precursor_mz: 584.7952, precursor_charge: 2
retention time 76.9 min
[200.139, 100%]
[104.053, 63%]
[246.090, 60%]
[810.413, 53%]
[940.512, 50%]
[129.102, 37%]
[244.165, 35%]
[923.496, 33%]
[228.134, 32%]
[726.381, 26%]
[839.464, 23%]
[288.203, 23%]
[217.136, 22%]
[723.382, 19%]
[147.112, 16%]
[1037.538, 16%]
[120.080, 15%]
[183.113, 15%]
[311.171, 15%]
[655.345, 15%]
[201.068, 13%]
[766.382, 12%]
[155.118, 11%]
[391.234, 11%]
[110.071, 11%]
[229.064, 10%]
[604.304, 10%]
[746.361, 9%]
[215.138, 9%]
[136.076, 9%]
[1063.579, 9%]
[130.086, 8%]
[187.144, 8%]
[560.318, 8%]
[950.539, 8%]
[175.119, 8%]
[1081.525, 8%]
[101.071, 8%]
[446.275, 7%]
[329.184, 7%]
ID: MNISYNWLK, probability 99%
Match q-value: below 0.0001
Precursor neutral mass: 1167.576 Da
Matched peaks: [(147.112, "y1"), (446.275, "y3"), (560.318, "y4"), (723.382, "y5"), (810.413, "y6"), (923.496, "y7"), (1037.538, "y8"), (246.090, "b2"), (129.102, "y1-H2O"), (130.086, "y1-NH3"), (229.064, "b2-NH3"), (104.053, "imm. M"), (136.076, "imm. Y")]
Looks chimeric with: NLTLAYTFPK [z=2] - b2 228.134, y2 244.165, b3 329.184, y3 391.234, y5 655.345, y6 726.381, y7 839.464, y8 940.512

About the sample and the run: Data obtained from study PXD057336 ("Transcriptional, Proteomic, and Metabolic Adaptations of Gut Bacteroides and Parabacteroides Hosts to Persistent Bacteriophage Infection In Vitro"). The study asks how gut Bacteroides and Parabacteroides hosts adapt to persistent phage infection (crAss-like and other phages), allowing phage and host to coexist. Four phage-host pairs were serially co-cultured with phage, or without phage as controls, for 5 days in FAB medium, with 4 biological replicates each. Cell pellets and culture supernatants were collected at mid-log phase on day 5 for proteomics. The digest was prepared with trypsin. The spectra come from Orbitrap Exploris 480, and fragmentation was by HCD.